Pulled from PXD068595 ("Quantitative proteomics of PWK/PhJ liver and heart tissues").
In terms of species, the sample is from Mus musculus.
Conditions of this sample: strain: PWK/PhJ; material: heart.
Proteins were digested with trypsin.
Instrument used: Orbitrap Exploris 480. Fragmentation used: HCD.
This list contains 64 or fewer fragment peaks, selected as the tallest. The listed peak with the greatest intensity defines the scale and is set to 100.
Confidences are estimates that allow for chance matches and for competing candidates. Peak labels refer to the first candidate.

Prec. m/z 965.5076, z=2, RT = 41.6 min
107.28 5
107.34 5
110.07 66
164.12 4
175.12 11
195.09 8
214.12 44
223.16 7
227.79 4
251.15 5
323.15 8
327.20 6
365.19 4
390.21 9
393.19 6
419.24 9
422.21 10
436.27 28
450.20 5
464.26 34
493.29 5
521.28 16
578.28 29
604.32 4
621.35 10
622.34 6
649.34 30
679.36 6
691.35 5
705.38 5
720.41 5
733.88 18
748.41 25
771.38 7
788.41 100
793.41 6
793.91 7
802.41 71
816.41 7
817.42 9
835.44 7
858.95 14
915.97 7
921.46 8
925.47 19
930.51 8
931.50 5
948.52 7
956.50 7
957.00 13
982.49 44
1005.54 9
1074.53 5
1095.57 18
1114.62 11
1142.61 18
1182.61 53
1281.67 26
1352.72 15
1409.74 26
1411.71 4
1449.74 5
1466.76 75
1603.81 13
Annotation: y1 +R at 175.12; y4 +SGA at 390.21; y6 +GM at 578.28; y7 +I at 691.35; y8 +P at 788.41; y9 +H at 925.47; y10 +G at 982.49; y11 +L at 1095.57; y12 +S at 1182.61; y13 +V at 1281.67; y15 +GA at 1409.74; y16 +G at 1466.76; y16++ at 733.88; y17 +H at 1603.81; y17++ at 802.41; y18++ +I at 858.95; y19++ +N at 915.97; b2 +VN at 214.12; b3 +I at 327.20; b4 +H at 464.26; b5 +G at 521.28; b7 +GA at 649.34; b8 +V at 748.41; b9 +S at 835.44; b10 +L at 948.52; b11 +G at 1005.54; b12 +H at 1142.61; y8-NH3 at 771.38; y16-NH3 at 1449.74; y17-H2O++ at 793.41; b9-H2O at 817.42; b10-H2O at 930.51; b10-NH3 at 931.50; a4 at 436.27; a5 at 493.29; a7 at 621.35; a8 at 720.41; a12 at 1114.62; prec-H2O++ at 956.50; prec-NH3++ at 957.00; internal HG at 195.09; internal IH-CO at 223.16; internal IH at 251.15; internal HGGA at 323.15; internal NIH at 365.19; internal NIHG at 422.21; Imm-H at 110.07; y17-H2O++ isotope at 793.91
Sequences that fit:
1. VNIHGGAVSLGHPIGMSGAR - 0.99
Mods: none; Monoisotopic mass: 1929.0003 Da; Precursor mass error: +0.2 ppm; Intensity explained: 91%; Bonds covered: 15 of 19; Taxon: Mus musculus; Observed mass: 1929.001 Da; Order taken from the database: G6-A7, G15-M16, S17-A19